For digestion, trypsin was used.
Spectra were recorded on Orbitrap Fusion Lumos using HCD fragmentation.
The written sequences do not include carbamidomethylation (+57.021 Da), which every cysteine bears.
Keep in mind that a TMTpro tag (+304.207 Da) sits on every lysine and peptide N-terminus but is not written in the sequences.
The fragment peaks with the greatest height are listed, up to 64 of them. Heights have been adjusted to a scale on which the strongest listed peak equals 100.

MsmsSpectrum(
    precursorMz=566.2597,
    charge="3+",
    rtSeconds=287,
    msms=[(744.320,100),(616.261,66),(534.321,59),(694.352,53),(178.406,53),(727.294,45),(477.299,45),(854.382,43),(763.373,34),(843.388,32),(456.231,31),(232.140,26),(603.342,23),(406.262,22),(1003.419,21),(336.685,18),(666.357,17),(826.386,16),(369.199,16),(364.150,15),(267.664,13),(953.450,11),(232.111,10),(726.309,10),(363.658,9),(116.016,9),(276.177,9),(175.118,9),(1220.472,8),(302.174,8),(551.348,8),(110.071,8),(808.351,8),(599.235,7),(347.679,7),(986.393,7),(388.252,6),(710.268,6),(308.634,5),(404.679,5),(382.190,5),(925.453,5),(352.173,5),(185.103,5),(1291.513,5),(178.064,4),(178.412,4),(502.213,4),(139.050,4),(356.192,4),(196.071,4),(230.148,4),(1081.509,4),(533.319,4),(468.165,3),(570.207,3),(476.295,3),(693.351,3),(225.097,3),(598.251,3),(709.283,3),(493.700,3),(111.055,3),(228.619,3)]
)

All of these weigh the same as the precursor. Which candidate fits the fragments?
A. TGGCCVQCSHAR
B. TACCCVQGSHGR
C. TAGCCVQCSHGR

C; TAGCCVQCSHGR. Matching the b and y ions to the spectrum gives 4 for A, 10 for B and 21 for C.

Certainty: firm, 99%
Annotated peaks: 175.12 y(1) | 232.14 y(2) | 369.20 y(3) | 185.10 y(3)^2+ | 456.23 y(4) | 228.62 y(4)^2+ | 616.26 y(5) | 308.63 y(5)^2+ | 744.32 y(6) | 843.39 y(7) | 1003.42 y(8) | 502.21 y(8)^2+ | 1220.47 y(10) | 1291.51 y(11) | 406.26 b(1) | 477.30 b(2) | 534.32 b(3) | 694.35 b(4) | 854.38 b(5) | 953.45 b(6) | 1081.51 b(7) | 352.17 y(3)-NH3 | 598.25 y(5)-H2O | 599.24 y(5)-NH3 | 726.31 y(6)-H2O | 727.29 y(6)-NH3 | 363.66 y(6)-H2O^2+ | 364.15 y(6)-NH3^2+ | 986.39 y(8)-NH3 | 493.70 y(8)-NH3^2+ | 666.36 a(4) | 826.39 a(5) | 925.45 a(6) | 225.10 int. SH | 110.07 imm(H)